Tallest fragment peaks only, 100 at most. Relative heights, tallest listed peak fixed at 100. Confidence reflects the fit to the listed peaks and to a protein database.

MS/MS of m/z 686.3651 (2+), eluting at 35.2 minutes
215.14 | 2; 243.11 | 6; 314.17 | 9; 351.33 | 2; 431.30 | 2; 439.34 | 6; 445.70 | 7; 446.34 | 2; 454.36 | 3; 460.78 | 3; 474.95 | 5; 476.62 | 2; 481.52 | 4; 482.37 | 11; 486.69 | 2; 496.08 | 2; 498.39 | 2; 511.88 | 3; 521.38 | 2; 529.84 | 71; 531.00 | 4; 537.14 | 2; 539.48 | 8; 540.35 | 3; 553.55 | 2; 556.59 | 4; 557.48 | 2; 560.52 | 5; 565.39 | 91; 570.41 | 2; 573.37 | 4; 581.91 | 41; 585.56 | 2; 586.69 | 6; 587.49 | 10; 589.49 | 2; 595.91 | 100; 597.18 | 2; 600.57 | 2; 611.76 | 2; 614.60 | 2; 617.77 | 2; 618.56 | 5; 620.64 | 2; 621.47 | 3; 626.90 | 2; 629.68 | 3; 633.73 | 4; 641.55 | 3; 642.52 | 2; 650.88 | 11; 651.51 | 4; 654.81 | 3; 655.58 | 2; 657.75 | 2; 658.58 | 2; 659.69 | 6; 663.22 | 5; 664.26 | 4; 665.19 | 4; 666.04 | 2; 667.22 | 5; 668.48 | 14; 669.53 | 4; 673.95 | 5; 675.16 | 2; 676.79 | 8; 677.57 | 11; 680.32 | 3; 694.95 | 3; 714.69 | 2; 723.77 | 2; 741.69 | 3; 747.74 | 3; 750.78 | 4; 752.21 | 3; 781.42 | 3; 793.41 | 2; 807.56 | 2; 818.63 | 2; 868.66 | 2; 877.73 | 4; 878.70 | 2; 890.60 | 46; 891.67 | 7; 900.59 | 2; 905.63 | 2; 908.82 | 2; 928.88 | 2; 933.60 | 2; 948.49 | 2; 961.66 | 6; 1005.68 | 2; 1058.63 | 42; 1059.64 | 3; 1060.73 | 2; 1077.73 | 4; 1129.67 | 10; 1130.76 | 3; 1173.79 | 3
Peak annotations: 565.39 y4, 680.32 y5, 890.60 y7, 961.66 y8, 1058.63 y9, 529.84 y9(2+), 1129.67 y10, 243.11 b2, 314.17 b3, 482.37 b5, 807.56 b8, 1077.73 b10, 595.91 b11(2+), 1173.79 b11-NH3, 215.14 a2, 454.36 a5, 677.57 parent-H2O(2+), 891.67 y7 iso1, 1130.76 y10 iso1
Call: LEAPAPIDRNIY (99%)
Formula: C62H98N16O19
Precursor error: -2.7 ppm
Share of listed intensity explained: 58%
Protein's organism: Bacillus subtilis
Neutral mass: 1370.716 Da
Residues whose order the peaks leave open: L1-E2, P6-I7, R9-N10

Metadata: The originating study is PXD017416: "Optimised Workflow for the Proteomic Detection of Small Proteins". Species sampled: Bacillus subtilis subsp. subtilis str. 168. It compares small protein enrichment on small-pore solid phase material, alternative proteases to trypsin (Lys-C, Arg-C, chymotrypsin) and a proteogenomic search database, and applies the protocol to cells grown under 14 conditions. Experimental condition: strain: 168 trp+; material: cells (intracellular proteins); extract: Lys-C digest; method: LTQ Orbitrap Elite, CID. Digestion protease: trypsin. The fragmentation method was CID. MS2 resolution: low (0.5 m/z tolerance).